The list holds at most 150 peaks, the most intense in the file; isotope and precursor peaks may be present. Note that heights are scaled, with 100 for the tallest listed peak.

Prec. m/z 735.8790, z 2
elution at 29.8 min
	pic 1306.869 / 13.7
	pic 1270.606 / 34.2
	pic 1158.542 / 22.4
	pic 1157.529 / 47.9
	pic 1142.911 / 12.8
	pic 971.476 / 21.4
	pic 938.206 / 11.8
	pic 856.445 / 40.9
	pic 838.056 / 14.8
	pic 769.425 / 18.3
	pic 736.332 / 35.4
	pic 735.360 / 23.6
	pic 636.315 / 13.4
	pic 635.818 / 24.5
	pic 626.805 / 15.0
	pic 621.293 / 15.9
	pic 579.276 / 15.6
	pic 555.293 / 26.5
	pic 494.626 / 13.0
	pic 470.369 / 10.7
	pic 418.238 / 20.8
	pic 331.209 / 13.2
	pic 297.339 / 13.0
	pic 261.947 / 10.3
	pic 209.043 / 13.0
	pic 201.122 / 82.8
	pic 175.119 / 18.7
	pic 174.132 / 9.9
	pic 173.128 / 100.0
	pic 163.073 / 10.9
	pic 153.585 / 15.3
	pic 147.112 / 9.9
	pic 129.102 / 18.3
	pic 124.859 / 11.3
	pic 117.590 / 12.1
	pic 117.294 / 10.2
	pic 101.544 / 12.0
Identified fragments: 175.119 -> y1 +R, 331.209 -> y3 +GV, 418.238 -> y4 +S, 555.293 -> y5 +H, 769.425 -> y7 +TI, 856.445 -> y8 +S, 971.476 -> y9 +D, 1157.529 -> y11 +GE, 579.276 -> y11^2, 1270.606 -> y12 +I, 635.818 -> y12^2, 201.122 -> b2 +TV, 626.805 -> y12-18^2, 173.128 -> a2, 174.132 -> a2 isotope, 636.315 -> y12^2 isotope, 1158.542 -> y11 isotope
Proposed peptides:
- TVIGEDSTIHSGVR (confidence 99%)
Mods: none | Theoretical neutral mass: 1469.7474 Da | Error: -2.7 ppm | Bond coverage: 9 of 13 | Protein match: Bifunctional protein GlmU (glmU, A0A0K2GFU2) | Location: 311-324

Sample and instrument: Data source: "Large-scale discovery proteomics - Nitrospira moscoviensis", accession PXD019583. The material is from Nitrospira moscoviensis. Sample conditions: run type: fraction series; strain: M-1; genome: NZ_CP011801.1; material: cells; medium: NOB mineral salts medium with nitrite; setting: membrane bioreactor, steady state; extract: soluble protein fraction, high pH reversed-phase fractionated; fraction: high pH fraction 2. Proteins were digested with trypsin. The measurements were made on Q Exactive.